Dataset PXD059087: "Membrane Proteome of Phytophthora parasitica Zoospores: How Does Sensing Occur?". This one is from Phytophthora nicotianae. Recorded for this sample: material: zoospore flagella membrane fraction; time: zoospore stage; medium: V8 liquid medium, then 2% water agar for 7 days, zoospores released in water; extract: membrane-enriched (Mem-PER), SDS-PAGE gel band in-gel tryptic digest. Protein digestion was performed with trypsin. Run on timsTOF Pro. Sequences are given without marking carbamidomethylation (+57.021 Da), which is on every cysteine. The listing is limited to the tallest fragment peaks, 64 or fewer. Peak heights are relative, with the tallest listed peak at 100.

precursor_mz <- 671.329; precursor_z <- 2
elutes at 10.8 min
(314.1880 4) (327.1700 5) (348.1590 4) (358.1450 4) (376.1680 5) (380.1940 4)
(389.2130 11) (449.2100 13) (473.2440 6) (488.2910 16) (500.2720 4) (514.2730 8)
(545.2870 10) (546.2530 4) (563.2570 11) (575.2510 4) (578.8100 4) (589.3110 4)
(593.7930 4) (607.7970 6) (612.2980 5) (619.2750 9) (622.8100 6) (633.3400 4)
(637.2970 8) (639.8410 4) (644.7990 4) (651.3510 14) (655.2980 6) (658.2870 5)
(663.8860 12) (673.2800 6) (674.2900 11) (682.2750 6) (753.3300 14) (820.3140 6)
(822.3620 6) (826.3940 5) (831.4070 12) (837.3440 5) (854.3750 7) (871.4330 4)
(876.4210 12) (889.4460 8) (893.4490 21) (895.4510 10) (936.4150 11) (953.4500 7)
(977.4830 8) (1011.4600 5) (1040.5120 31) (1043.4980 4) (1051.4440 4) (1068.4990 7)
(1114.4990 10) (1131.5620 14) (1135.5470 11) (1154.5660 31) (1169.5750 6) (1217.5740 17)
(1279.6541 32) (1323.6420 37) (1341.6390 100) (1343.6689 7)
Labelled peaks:
m/z 389.2130: y3
m/z 488.2910: y4
m/z 651.3510: y5
m/z 893.4490: y7
m/z 449.2100: b4
m/z 563.2570: b5
m/z 854.3750: b7
m/z 953.4500: b8
m/z 876.4210: y7-17
m/z 612.2980: y10-17(2+)
m/z 674.2900: b6-17
m/z 837.3440: b7-17
m/z 889.4460: b8-64
m/z 936.4150: b8-17
m/z 348.1590: internal SLM[Oxidation]
ID: TSLM[Oxidation]NQYVNQK - 99%
PTMs: oxidation on M4
Formula: C56H92N16O20S
Calculated mass: 1340.6395 Da
Matched intensity: 23%
Cleavages seen: 5 of 10
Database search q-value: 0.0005